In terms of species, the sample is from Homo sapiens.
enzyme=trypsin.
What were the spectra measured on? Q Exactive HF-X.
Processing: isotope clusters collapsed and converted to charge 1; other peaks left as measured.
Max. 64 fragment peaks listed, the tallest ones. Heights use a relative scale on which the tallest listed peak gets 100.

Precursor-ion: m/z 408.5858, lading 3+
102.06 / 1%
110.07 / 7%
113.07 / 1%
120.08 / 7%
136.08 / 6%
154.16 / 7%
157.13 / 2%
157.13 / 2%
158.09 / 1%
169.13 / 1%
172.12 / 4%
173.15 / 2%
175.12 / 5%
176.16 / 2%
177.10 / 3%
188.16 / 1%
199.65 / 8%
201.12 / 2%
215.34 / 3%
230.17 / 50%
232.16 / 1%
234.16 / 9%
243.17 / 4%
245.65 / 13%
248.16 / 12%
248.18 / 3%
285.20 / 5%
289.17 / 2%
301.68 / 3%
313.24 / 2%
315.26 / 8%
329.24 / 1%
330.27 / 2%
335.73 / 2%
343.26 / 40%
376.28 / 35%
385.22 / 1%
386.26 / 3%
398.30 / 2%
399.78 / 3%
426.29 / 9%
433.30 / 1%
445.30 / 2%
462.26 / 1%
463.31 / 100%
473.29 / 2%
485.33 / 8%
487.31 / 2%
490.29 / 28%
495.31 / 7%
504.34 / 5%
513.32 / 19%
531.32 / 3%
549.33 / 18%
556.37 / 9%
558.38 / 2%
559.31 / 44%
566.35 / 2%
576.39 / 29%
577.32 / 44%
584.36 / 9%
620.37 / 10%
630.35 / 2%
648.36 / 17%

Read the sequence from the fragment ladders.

For precursor m/z 408.5858 and charge 3+: neutral mass 1222.736 Da.

y-ion series, C-terminus onward, starting at 19.018 (water plus a proton):
y1 376.28: +357.26 = K(+229.16)
y2 463.31: +87.03 = S
y3 576.39: +113.08 = L/I
Last y ion to whole peptide (MH+): 647.35 = a stretch that the mass alone does not identify

b ladder from the N-terminus, baseline proton = 1.007:
b1 343.26: +342.25 = L/I with the terminal +229.16
b2 490.29: +147.03 = M(+15.99)
b3 577.32: +87.03 = S
b4 648.36: +71.04 = A
The last b ion falls 557.37 short of MH+ minus water, which corresponds to a stretch that the mass alone does not identify

We match the spectrum to [TMT6plex]-LM[Oxidation]SAISK[TMT6plex], calculated mass 1222.736 Da. The masses do not tell L from I, so that choice is not read from the ladders.

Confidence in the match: secure
Identified fragments:
376.28,y(1)
463.31,y(2)
232.16,y(2)²⁺
576.39,y(3)
343.26,b(1)
490.29,b(2)
577.32,b(3)
648.36,b(4)
445.30,y(2)-H2O
558.38,y(3)-H2O
426.29,b(2)-CH4SO
513.32,b(3)-CH4SO
559.31,b(3)-H2O
584.36,b(4)-CH4SO
630.35,b(4)-H2O
315.26,a(1)
549.33,a(3)
620.37,a(4)
201.12,int IS
230.17,cleaved tag